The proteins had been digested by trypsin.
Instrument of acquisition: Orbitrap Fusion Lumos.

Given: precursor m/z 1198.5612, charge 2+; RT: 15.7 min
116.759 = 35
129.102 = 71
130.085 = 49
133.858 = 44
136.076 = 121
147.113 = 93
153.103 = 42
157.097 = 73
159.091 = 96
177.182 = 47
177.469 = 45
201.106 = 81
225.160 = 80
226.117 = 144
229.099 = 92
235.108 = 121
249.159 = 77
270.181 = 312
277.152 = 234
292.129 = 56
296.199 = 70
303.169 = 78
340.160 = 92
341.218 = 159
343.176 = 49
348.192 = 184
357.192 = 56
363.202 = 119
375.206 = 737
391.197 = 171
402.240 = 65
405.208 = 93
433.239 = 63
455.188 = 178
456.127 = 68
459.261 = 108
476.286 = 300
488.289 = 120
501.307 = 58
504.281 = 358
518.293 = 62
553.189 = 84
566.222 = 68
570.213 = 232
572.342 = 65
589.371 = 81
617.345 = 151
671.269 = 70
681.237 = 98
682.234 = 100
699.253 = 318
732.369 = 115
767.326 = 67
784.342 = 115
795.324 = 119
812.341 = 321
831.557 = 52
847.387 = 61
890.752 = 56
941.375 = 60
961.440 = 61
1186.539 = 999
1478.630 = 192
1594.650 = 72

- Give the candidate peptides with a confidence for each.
  GVIYALWDYEPQNDDELPMK (prob. 99%)

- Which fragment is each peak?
  129.102 is a(2), 130.085 is y(1)-NH3, 136.076 is immonium Y, 147.113 is y(1), 157.097 is b(2), 159.091 is immonium W, 201.106 is internal PM-CO, 226.117 is internal PQ, 229.099 is internal PM, 235.108 is internal YA, 249.159 is internal IY-CO, 270.181 is b(3), 277.152 is internal IY, 340.160 is internal PQN, 348.192 is internal IYA, 357.192 is y(3)-H2O, 375.206 is y(3), 433.239 is b(4), 455.188 is internal PQND, 476.286 is a(5), 488.289 is y(4), 504.281 is b(5), 570.213 is internal PQNDD, 699.253 is internal PQNDDE, 732.369 is y(6), 847.387 is y(7), 961.440 is y(8), 1186.539 is y(10), 1478.630 is y(12)